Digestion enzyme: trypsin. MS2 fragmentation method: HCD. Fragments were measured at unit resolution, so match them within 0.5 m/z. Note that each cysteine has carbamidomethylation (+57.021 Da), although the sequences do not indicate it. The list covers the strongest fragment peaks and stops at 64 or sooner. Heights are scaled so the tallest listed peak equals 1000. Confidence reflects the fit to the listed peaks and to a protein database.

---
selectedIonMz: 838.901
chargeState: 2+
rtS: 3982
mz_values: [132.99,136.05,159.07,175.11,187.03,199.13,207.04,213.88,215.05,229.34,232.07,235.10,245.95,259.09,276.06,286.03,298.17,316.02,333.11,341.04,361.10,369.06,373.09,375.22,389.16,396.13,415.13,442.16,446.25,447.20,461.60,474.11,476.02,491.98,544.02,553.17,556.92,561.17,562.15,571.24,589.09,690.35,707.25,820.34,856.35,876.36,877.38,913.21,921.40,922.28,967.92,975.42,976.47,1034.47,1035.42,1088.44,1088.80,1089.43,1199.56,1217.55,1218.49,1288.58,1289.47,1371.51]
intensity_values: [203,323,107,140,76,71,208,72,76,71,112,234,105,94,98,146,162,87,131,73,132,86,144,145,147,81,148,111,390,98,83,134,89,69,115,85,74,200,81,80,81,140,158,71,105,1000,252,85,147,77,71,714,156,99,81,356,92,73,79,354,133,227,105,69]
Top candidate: LDCAELVWEDAVTR (0.99)
PTMs: only the fixed ones; Molecular formula: C72H113N19O25S; Explained intensity: 54%; Stretches of unproven order: L1-C3, E9-D10
Peak identities: 175.11 = y1; 276.06 = y2; 375.22 = y3; 446.25 = y4; 690.35 = y6; 876.36 = y7; 975.42 = y8; 1088.44 = y9; 1217.55 = y10; 1288.58 = y11; 389.16 = b3; 589.09 = b5; 259.09 = y2-NH3; 1199.56 = y10-H2O; 442.16 = b4-H2O; 571.24 = b5-H2O; 361.10 = a3; 561.17 = y5 or a5; 159.07 = imm(W); 447.20 = y4 iso1; 877.38 = y7 iso1; 976.47 = y8 iso1; 1218.49 = y10 iso1; 1289.47 = y11 iso1